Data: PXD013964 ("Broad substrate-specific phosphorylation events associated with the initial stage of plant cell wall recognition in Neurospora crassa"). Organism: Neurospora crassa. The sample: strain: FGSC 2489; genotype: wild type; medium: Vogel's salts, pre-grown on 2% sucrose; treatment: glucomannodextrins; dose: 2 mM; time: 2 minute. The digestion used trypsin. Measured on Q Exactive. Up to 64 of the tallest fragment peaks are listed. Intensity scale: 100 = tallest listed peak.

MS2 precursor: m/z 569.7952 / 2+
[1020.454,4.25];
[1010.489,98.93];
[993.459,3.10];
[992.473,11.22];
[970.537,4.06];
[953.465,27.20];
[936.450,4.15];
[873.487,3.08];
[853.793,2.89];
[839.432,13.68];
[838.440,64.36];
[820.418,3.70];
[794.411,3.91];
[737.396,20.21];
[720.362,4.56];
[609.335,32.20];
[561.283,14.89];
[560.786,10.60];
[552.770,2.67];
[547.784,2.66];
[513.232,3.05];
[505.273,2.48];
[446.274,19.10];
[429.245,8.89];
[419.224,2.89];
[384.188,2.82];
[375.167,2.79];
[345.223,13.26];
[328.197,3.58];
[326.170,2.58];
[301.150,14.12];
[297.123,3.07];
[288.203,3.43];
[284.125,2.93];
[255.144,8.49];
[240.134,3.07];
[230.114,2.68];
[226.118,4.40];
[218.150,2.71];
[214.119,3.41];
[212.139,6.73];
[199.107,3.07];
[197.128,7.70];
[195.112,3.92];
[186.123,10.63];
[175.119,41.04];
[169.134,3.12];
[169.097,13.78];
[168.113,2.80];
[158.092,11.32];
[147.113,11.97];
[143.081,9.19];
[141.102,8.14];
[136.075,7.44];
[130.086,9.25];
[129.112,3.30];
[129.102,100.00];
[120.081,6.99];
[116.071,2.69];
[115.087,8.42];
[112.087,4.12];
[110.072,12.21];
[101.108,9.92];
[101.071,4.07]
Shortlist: {"KGDTQYTGLR": "99%"}
Formula: C48H79N15O17
Theoretical neutral mass: 1137.5778 Da
Error: -1.7 ppm
Explained intensity: 64%
Bonds covered: 9 of 9
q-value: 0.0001
Protein: Mitochondrial aspartate-glutamate transporter AGC1 (NCU01241, Q1K816)
Protein positions: 579-588
Taxon: Neurospora crassa
Residues the ladder does not order: none
Peaks accounted for: 1010.489 = y9, 838.440 = y7, 175.119 = y1, 609.335 = y5, 953.465 = y8, 737.396 = y6, 446.274 = y4, 561.283 = prec-17(2+), 301.150 = b3, 169.097 = b2-17, 345.223 = y3, 158.092 = y1-17, 992.473 = y9-18, 186.123 = b2, 560.786 = prec-18(2+), 101.108 = a1, 429.245 = y4-17, 136.075 = immonium Y, 720.362 = y6-17, 936.450 = y8-17, 112.087 = immonium R-17, 101.071 = immonium Q, 328.197 = y3-17, 288.203 = y2, 129.112 = immonium R, 993.459 = y9-17, 513.232 = b5-17, 284.125 = b3-17, 384.188 = b4-18, 168.113 = b2-18, 230.114 = internal TQ